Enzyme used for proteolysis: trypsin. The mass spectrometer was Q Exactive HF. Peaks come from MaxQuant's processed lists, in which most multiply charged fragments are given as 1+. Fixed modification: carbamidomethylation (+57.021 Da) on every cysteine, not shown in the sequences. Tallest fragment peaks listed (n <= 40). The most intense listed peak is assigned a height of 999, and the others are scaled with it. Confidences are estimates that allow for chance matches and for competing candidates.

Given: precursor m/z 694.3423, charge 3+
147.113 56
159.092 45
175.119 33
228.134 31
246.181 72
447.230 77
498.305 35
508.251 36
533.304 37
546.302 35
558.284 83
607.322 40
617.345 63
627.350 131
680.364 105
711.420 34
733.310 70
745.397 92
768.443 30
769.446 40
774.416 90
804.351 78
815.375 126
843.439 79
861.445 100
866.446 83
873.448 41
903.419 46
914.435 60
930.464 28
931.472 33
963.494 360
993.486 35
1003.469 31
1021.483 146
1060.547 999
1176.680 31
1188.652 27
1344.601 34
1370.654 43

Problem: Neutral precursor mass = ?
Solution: Mass (neutral) 2080.005 Da, computed as (m/z − 1.00728) × 3.

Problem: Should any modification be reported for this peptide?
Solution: No reportable modification.

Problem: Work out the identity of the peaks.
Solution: 147.113 y1 | 246.181 y2 | 680.364 y6 | 866.446 y7 | 963.494 y8 | 1060.547 y9 | 498.305 b5 | 627.350 b6 | 774.416 b7 | 861.445 b8 | 1021.483 b9 | 843.439 b8-H2O | 1003.469 b9-H2O | 993.486 a9 | 228.134 internal-IN | 159.092 imm W

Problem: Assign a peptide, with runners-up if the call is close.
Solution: KINAAEFSCPPWFSAEVK
Match confidence: 0.99

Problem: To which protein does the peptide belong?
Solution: CBL-interacting serine/threonine-protein kinase 24 (CIPK24, Q9LDI3), residues 221 to 238 (not unique: other genes encoding it, 2).

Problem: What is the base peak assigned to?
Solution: For m/z 1060.547, the assignment is y9: the last 9 residues (PPWFSAEVK), charge 1+.

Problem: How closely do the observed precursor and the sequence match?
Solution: Expected m/z 694.3435; deviation -1.8 ppm.

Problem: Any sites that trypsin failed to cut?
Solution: No cut occurred after K1, so the count is 1.